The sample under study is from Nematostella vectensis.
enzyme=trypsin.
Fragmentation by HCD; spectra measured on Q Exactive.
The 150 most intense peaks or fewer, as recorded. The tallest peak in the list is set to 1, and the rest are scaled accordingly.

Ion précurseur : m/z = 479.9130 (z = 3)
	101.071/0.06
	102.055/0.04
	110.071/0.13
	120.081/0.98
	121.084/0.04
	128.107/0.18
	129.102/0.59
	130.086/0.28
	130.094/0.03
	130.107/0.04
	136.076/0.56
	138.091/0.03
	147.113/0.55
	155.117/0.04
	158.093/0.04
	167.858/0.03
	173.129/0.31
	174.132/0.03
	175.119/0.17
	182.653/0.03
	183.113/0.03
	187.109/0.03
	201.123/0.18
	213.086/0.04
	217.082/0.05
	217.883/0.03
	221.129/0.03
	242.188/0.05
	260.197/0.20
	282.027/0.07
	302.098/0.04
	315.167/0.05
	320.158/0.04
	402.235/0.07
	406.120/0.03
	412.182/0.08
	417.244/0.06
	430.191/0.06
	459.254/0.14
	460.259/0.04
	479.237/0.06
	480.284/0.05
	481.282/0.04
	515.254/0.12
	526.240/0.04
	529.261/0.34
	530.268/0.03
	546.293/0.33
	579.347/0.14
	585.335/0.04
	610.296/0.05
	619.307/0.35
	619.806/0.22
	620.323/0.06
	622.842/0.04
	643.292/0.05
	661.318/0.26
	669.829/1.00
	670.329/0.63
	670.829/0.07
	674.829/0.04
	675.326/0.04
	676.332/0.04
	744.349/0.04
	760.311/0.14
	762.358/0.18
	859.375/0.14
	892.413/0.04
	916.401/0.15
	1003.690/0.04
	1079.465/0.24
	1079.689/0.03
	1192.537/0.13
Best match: VTEREEDVGYIK, probability 99%
Precursor mass error: +1.7 ppm | Intensity explained: 55% | Source protein: Pyridine nucleotide-disulphide oxidoreductase dimerisation domain-containing protein (NEMVEDRAFT_v1g89054, A7RPR6) | Position in protein: 93-104 | Measured neutral mass: 1436.717 Da | Order taken from the database: E3-E6, V8-Y10
Peak annotations: 102.055 = imm E, 129.102 = y1-H2O, 130.086 = y1-NH3, 130.107 = y1-H2O isotope, 136.076 = imm Y, 147.113 = y1, 173.129 = a2, 174.132 = a2 isotope, 183.113 = b2-H2O, 201.123 = b2, 260.197 = y2, 320.158 = internal VGY, 430.191 = b7++, 579.347 = y5, 610.296 = y10-H2O++, 619.307 = y10++, 619.806 = y10++ isotope, 661.318 = y11-NH3++, 669.829 = y11++, 670.329 = y11++ isotope, 670.829 = y11++ 2nd isotope, 744.349 = b6, 859.375 = b7